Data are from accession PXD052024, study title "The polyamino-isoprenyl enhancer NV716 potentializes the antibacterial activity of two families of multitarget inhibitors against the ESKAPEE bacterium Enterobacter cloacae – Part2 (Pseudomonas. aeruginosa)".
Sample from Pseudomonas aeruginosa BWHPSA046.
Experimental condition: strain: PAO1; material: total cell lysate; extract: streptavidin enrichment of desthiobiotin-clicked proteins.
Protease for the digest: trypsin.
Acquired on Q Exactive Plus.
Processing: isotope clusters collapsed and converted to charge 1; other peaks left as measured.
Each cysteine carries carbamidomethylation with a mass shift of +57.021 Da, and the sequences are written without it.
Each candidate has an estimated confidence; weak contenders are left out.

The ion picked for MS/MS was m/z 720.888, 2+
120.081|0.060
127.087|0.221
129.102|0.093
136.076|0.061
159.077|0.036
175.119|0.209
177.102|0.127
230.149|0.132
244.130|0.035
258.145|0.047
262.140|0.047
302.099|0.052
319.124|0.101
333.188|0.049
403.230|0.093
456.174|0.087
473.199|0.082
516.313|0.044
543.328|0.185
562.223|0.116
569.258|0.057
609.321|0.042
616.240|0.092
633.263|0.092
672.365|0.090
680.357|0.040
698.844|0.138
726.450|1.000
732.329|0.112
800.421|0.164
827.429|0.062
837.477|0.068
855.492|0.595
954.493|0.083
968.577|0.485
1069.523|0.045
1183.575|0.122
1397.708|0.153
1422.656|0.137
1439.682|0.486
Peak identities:
a2	159.077
y1	175.119
b3	302.099
y3	403.230
b4-NH3	456.174
b4	473.199
y4	516.313
b5-NH3	569.258
y6	726.450
y7-H2O	837.477
y7	855.492
y8	968.577
Sequences that fit:
1. ADDK(carb)LEPIILDR - 0.90
Modifications: carbamylation on K4
Calculated mass: 1439.7620 Da
Intensity explained: 47%
Cleavages seen: 7 of 11
Source protein: Elongation factor P (efp, Q9HZZ2)
Location: 56-67
Stretches of unproven order: A1-D3, P7-I8, L10-D11